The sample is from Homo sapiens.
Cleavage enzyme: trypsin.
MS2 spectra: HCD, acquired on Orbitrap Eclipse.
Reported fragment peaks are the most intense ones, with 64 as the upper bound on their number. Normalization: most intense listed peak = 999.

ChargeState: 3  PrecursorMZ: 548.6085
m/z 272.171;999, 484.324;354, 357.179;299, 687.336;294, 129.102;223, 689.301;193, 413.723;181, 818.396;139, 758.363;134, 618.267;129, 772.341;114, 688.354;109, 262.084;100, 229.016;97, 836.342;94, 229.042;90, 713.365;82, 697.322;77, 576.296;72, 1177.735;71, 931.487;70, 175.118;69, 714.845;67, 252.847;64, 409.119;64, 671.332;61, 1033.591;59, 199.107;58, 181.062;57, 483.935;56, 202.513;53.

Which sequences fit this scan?
KSSSSVHLMPQSNNK (0.99)

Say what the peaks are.
687.336 -> y6; 671.332 -> y12++; 714.845 -> y13++ +S; 758.363 -> y14++ +S; 576.296 -> b6; 713.365 -> b7 +H; 357.179 -> b7++; 413.723 -> b8++ +L; 129.102 -> y1-H2O; 199.107 -> b2-NH3
Probably mixed in: NM(+15.99)M(+15.99)AAC(+57.02)DPR, charge 2, m/z 549.21; its peaks: 175.118 -> y1; 262.084 -> b2; 272.171 -> y2; 409.119 -> b3; 618.267 -> y5; 689.301 -> y6; 836.342 -> y7